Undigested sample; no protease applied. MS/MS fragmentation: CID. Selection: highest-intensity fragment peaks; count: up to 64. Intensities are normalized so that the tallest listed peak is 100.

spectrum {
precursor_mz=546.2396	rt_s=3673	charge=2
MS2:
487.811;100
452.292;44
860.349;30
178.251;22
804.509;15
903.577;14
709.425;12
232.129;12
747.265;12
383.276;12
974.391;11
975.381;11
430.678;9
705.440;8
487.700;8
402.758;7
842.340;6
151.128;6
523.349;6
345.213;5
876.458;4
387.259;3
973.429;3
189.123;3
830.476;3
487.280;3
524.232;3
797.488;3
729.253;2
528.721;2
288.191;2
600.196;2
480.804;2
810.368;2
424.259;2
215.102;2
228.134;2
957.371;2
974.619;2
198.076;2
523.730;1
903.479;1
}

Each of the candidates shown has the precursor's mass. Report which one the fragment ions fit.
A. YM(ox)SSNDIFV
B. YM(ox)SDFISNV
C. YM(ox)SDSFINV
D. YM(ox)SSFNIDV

YM(ox)SDSFINV, labeled C.

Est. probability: 99%
Peaks accounted for:
- y2-NH3, 215.102
- y2, 232.129
- y3, 345.213
- b5, 600.196
- b6-H2O, 729.253
- b6, 747.265
- b7-H2O, 842.340
- b7, 860.349
- b8-NH3, 957.371
- b8, 974.391
Likely interfering peptide: RLLPPGAVVAV, 2+, precursor 546.35. Ions: y2 189.123, y3 288.191, b3 383.276, y4 387.259, b7 705.440, y8 709.425, b8 804.509, b9 903.577, b10 974.619